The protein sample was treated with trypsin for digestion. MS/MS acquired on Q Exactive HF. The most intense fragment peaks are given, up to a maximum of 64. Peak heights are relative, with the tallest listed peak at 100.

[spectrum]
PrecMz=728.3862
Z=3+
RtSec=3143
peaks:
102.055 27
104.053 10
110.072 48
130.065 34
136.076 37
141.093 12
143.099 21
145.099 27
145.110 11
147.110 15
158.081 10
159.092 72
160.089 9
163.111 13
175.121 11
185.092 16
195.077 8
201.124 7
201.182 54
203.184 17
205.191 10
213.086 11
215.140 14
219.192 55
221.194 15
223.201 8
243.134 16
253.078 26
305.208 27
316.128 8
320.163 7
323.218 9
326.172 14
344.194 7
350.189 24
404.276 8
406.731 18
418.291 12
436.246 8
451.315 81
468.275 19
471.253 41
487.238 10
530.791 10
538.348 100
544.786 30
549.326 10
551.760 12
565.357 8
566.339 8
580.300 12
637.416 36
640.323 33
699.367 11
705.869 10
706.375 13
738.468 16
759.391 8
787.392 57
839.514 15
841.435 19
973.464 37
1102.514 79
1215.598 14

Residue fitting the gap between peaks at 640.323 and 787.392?
The spacing of 147.069 matches phenylalanine (F), whose residue mass is 147.068.

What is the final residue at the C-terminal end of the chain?
K, that is, lysine.

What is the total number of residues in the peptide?
13 amino acid residues.

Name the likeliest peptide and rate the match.
  (+304.21)-YGDFWEIETTVSK(+304.21) | almost certain, 99%

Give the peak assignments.
538.35 = y2, 451.32 = y1, 1102.51 = b6, 159.09 = immonium W, 787.39 = b4, 136.08 = immonium Y, 973.46 = b5, 637.42 = y3, 640.32 = b3, 102.06 = immonium E, 468.28 = b1, 738.47 = y4, 243.13 = internal-EI, 839.51 = y5, 1215.60 = b7, 215.14 = internal-EI-CO, 316.13 = internal-WE, 201.12 = internal-TV

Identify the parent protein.
Uncharacterized protein (C7M84_009023, A0A3R7M5J9), residues 366 to 378; number of other genes with the same peptide: 1.

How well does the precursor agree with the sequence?
m/z calculated: 728.3875. Resulting error: -1.8 ppm.

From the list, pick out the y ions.
y1, y2, y3, y4 and y5.

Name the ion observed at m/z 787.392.
The signal at m/z 787.392 corresponds to b4, namely the first 4 residues (YGDF), charge 1+.